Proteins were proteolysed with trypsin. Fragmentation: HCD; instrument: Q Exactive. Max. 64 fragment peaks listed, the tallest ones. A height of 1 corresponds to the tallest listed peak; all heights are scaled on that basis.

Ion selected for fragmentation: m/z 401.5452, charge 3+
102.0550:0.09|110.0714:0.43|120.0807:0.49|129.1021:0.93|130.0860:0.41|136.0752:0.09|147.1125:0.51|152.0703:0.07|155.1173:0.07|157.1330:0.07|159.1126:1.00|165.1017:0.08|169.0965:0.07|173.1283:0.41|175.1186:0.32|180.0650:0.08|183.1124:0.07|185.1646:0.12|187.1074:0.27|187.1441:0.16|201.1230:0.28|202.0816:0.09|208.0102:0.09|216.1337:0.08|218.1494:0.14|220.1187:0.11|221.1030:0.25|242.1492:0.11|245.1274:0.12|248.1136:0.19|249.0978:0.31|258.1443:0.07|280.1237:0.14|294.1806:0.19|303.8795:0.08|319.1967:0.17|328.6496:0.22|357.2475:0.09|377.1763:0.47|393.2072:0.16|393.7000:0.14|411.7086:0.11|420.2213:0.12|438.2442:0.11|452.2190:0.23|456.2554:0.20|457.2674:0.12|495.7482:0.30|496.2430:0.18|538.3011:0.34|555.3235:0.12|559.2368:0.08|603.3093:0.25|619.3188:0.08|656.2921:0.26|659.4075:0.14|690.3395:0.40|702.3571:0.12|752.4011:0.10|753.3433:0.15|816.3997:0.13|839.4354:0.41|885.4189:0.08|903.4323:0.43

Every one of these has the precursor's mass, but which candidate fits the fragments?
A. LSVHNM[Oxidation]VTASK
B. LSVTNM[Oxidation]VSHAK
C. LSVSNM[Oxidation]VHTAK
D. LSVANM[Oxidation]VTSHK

Final answer: C, LSVSNM[Oxidation]VHTAK. Matching b and y ions: 4 for A, 5 for B, 10 for C and 4 for D.

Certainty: 99%
Peak labels:
- imm(H), 110.0714
- y1-H2O, 129.1021
- y1-NH3, 130.0860
- y1, 147.1125
- a2, 173.1283
- b2-H2O, 183.1124
- b2, 201.1230
- y2, 218.1494
- y4-NH3++, 220.1187
- y3, 319.1967
- y8-CH4SO++, 420.2213
- y4-H2O, 438.2442
- y8++, 452.2190
- y4, 456.2554
- y5-NH3, 538.3011
- y5, 555.3235
- y6, 702.3571
- y7-CH4SO, 752.4011
- y7, 816.3997
- y8-CH4SO, 839.4354
- y8-H2O, 885.4189
- y8, 903.4323